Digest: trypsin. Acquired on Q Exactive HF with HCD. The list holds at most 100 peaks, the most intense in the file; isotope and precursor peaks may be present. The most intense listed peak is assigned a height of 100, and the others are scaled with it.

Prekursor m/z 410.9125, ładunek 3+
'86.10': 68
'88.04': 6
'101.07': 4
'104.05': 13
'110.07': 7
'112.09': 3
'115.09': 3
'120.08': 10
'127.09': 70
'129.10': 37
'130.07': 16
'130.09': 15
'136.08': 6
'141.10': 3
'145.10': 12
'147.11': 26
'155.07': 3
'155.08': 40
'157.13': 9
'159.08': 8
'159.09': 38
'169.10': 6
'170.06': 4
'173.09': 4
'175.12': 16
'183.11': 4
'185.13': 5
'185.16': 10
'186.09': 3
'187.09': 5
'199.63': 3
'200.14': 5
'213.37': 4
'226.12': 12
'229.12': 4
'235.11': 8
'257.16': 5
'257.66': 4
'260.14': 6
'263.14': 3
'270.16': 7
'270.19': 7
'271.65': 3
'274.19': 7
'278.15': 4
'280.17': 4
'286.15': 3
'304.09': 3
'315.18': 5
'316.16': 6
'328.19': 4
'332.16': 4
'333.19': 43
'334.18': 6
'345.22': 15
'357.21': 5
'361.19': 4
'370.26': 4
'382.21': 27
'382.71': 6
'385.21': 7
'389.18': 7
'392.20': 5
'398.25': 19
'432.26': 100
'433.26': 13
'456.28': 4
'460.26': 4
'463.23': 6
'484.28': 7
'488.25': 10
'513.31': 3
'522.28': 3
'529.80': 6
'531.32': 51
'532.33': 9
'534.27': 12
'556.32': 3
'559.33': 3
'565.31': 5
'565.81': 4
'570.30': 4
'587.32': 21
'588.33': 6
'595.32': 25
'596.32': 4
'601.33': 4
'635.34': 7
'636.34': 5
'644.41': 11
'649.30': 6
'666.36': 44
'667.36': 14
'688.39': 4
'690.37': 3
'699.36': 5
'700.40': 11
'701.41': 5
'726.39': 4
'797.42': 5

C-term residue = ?
It is arginine (R).

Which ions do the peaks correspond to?
y1 175.12
y2 274.19
y3 345.22
y4 432.26
y5 531.32
y6 644.41
b2 260.14
b3 389.18
b4 488.25
b5 587.32
b6 700.40
y2-NH3 257.16
y5-H2O 513.31
y5-NH3^2+ 257.66
b3-H2O^2+ 186.09
b5-NH3 570.30
a3 361.19
a4 460.26
int(EVV) 328.19
int(KEV) 357.21
int(KEVV) 456.28
imm(L/I) 86.10
imm(M) 104.05
imm(R-NH3) 112.09
y4 isotope 433.26
y5 isotope 532.33
b5 isotope 588.33
b6 isotope 701.41

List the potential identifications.
MKEVVIVSAVR
Match confidence: firm
Probable second peptide in the scan: RLQWDAANMK [z=3] - y1 147.11, b2 270.19, y2 278.15, y3 392.20, b3 398.25, y4 463.23, y5 534.27, y6 649.30, b5 699.36